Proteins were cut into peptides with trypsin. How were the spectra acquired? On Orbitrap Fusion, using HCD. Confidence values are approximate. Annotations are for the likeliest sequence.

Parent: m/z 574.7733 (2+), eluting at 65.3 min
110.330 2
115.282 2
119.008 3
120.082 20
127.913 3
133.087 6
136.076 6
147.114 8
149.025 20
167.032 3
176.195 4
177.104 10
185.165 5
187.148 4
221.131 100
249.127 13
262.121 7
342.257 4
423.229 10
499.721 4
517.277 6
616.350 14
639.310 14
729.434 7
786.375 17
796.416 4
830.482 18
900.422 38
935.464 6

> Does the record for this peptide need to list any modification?
No, nothing to report.

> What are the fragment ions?
* 147.114 = y1 +K
* 423.229 = y3 +FE
* 639.310 = y5 +SE
* 786.375 = y6 +F
* 900.422 = y7 +N
* 249.127 = b2 +TF
* 221.131 = a2
* 262.121 = int(FN)
* 120.082 = imm(F)

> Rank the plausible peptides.
TFNFSEFEK
Conf.: 99%

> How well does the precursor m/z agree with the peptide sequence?
Error +11.7 ppm vs. calculated m/z 574.7666.

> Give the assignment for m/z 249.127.
m/z 249.127 is assigned as b2, that is, the first 2 residues (TF), charge 1+.